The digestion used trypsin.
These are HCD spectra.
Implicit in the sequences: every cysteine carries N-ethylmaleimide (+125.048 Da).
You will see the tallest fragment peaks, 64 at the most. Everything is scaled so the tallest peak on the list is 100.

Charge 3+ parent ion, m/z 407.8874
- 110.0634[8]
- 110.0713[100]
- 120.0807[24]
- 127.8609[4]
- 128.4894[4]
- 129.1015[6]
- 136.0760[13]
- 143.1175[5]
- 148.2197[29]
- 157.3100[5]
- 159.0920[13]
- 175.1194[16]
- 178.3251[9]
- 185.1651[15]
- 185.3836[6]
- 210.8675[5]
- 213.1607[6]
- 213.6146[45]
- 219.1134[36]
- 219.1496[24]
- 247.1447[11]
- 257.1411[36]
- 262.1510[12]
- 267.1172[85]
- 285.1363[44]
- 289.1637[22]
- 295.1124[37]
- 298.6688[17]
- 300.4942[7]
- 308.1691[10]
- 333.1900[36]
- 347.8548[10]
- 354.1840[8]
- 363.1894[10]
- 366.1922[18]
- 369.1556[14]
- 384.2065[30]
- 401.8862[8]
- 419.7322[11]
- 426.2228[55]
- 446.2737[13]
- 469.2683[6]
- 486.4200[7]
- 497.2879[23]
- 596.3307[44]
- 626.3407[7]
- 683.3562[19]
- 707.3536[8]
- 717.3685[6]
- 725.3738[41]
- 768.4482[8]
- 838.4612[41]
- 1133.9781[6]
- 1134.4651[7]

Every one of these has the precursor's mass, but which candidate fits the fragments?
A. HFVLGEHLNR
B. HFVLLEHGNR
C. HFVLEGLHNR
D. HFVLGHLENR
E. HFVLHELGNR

C
A count of matched b and y ions gives 11 for A, 10 for B, 16 for C, 10 for D and 10 for E.

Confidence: 0.99
Labelled peaks: 110.0713: immonium H, 120.0807: immonium F, 175.1194: y1, 185.1651: int. VL-CO, 213.1607: int. VL, 213.6146: y3++, 219.1496: int. FV-CO, 247.1447: int. FV, 257.1411: a2, 285.1363: b2, 289.1637: y2, 298.6688: y5++, 354.1840: y6-H2O++, 363.1894: y6++, 366.1922: b3-H2O, 384.2065: b3, 401.8862: precursor-H2O+++, 419.7322: y7++, 426.2228: y3, 469.2683: y8++, 497.2879: b4, 596.3307: y5, 626.3407: b5, 683.3562: b6, 725.3738: y6, 838.4612: y7